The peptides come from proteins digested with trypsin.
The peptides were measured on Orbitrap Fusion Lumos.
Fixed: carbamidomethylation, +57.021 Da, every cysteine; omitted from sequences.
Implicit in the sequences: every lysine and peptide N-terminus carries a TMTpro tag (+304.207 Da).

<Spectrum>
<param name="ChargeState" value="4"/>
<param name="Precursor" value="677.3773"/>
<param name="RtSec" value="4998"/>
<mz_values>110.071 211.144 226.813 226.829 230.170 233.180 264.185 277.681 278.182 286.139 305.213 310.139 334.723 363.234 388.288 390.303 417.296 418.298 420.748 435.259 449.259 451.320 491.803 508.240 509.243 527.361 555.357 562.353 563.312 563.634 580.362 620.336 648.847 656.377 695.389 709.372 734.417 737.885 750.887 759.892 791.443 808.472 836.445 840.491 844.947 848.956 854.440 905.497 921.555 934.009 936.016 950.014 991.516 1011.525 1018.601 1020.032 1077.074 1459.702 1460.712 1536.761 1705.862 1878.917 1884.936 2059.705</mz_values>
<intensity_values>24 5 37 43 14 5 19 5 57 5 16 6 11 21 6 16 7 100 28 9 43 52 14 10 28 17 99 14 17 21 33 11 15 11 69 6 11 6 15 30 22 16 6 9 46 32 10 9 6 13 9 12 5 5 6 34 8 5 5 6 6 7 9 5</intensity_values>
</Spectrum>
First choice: no peptide assigned
Neutral mass: 2705.480 Da